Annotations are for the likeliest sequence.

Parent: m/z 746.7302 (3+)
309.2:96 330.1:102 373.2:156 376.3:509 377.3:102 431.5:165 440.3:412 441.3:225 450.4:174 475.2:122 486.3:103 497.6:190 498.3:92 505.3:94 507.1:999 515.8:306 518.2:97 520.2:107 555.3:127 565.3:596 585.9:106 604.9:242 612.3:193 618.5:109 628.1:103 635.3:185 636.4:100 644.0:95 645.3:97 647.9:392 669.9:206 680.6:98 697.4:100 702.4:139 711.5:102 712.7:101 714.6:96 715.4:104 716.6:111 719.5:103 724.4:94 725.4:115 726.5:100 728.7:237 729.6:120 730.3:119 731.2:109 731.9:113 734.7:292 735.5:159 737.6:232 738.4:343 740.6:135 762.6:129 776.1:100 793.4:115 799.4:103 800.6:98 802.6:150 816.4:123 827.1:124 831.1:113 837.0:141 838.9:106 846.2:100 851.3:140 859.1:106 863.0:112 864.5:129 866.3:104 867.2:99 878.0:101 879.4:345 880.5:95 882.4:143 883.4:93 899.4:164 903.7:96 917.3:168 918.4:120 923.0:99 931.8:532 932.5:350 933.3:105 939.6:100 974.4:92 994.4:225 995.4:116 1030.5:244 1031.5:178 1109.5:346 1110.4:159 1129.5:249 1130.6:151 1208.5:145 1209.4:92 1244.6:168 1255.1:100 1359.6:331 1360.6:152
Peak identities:
- y1, 376.3
- y1 iso1, 377.3
- y5^2, 440.3
- y2 or b7-H2O^2, 507.1
- b7^2, 515.8
- y7^2, 555.3
- b8^2, 565.3
- y8^2, 604.9
- y3, 635.3
- y3 iso1, 636.4
- b4, 715.4
- b11^2, 728.7
- y11^2, 762.6
- b12^2, 802.6
- b5, 816.4
- y12^2, 827.1
- b13^2, 866.3
- y5, 879.4
- y5 iso1, 880.5
- b6-H2O, 899.4
- b14^2, 931.8
- y6, 994.4
- y6 iso1, 995.4
- b7, 1030.5
- b7 iso1, 1031.5
- y7, 1109.5
- y7 iso1, 1110.4
- b8, 1129.5
- b8 iso1, 1130.6
- y8, 1208.5
- y8 iso1, 1209.4
- b9, 1244.6
- b10, 1359.6
- b10 iso1, 1360.6
Possible sequences:
1. (+229.16)-VQEETTLVDDPFQMK(+229.16) (confidence 99%)
Molecular formula: C93[13C]8H162N20[15N]2O32S
Calculated mass: 2237.1655 Da
Precursor mass error: +1.4 ppm
Bonds covered: 11 of 14
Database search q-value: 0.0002
Protein match: Splicing factor C9orf78 (C9orf78, Q9NZ63)
Protein positions: 58-72
Organism: Homo sapiens
Order not fixed by the main ion series: V1-E3, T6-L7

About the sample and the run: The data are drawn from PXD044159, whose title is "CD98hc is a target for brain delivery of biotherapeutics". The origin of the sample is Homo sapiens. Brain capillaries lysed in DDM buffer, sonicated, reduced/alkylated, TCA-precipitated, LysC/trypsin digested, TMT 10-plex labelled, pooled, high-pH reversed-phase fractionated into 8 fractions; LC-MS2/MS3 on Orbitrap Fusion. Enzymatic digestion was performed using trypsin. Data were collected with CID fragmentation on Orbitrap Fusion. Fragment m/z values are accurate only to about 0.5.